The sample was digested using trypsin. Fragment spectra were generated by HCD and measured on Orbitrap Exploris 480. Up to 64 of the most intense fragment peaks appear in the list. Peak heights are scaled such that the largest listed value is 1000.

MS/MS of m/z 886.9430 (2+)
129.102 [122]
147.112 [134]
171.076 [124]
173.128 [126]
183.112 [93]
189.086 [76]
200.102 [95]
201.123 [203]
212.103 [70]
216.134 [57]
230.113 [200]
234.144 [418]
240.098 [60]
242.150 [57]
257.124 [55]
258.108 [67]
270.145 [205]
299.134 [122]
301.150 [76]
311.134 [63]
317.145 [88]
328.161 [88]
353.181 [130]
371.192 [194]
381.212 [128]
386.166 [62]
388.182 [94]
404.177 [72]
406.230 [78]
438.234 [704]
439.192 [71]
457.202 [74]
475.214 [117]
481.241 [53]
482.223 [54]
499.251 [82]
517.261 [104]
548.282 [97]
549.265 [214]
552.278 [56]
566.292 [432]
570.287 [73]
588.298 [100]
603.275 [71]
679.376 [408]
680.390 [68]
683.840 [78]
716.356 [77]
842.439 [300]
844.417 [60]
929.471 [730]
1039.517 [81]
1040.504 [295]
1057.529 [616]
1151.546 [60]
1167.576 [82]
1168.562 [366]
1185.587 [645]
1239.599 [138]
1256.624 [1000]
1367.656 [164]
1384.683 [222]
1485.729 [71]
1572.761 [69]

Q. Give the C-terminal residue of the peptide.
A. K = lysine.

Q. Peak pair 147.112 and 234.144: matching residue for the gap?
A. Observed 87.032, residue mass 87.032, matched to serine (S).

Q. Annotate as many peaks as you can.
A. 129.10 y1-H2O | 147.11 y1 | 171.08 int ST-H2O | 173.13 a2 | 183.11 b2-H2O | 189.09 int ST | 200.10 int QA | 201.12 b2 | 212.10 int TQ-H2O | 216.13 y2-H2O | 230.11 int TQ | 234.14 y2 | 242.15 int LQ | 257.12 int QQ | 270.15 b3-H2O | 299.13 int STQ-H2O | 301.15 int TQA | 317.15 int STQ | 328.16 int QAQ | 371.19 b4-H2O | 381.21 y3 | 388.18 int STQA | 404.18 int SSTQ | 438.23 y4 | 499.25 b5-H2O | 517.26 b5 | 548.28 y5-H2O | 549.27 y5-NH3 | 566.29 y5 | 570.29 b6-H2O | 588.30 b6 | 679.38 y6 | 683.84 y12-H2O^2+ | 716.36 b7 | 842.44 y7 | 844.42 b8 | 929.47 y8 | 1039.52 y9-H2O | 1040.50 y9-NH3 | 1057.53 y9 | 1167.58 y10-H2O | 1168.56 y10-NH3 | 1185.59 y10 | 1239.60 y11-NH3 | 1256.62 y11 | 1367.66 y12-NH3 | 1384.68 y12 | 1485.73 y13 | 1572.76 y14

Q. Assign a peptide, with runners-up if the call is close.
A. LSSTQAQQSYLQGFSK
Match confidence: 99%

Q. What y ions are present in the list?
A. y1, y2, y3, y4, y5, y6, y7, y8, y9, y10, y11, y12, y13 and y14.

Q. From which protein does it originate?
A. Beta-conglycinin alpha' subunit (CG-1, P11827, Glycine max), residues 340 to 355 (shared; other genes: 5).

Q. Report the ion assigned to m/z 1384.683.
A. That peak, m/z 1384.683, is y12: the last 12 residues (QAQQSYLQGFSK), charge 1+.